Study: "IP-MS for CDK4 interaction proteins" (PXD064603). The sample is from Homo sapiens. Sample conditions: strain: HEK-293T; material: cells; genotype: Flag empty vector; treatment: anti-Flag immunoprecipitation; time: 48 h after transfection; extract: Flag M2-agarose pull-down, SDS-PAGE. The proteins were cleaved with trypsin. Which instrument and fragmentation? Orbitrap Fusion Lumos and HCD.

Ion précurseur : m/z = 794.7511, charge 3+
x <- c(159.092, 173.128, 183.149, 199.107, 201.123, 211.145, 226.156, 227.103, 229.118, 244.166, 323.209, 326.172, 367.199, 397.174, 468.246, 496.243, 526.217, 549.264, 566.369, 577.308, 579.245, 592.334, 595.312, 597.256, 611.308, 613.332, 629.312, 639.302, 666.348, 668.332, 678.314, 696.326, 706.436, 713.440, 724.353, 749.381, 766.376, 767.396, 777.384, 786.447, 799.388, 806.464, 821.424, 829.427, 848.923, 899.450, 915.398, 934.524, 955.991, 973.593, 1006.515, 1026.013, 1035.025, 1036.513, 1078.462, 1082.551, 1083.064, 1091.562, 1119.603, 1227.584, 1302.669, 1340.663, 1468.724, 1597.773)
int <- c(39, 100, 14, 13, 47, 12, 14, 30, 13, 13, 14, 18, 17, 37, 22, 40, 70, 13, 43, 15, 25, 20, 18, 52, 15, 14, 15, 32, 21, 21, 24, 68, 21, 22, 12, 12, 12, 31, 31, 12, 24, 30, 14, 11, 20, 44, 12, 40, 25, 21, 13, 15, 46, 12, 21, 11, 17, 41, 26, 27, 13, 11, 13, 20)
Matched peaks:
y6	821.424
y9 +YQD	1227.584
y10 +I	1340.663
y11 +Q	1468.724
y12 +E	1597.773
y12^2	799.388
y13^2 +V	848.923
y14^2 +T	899.450
y15^2 +L	955.991
y16^2 +T	1006.515
y17^2 +G	1035.025
y18^2 +L	1091.562
b2 +SI	201.123
b18^2	1083.064
y17-18^2	1026.013
y18-18^2	1082.551
a2	173.128
Candidates:
* SILGTLTVEQIYQDRD(cam)QFAK: possible, 60%
* SILGTLTVEQIYQD(cam)RDQFAK: unlikely, 5%
Localization is not certain.
Precursor neutral mass: 2381.231 Da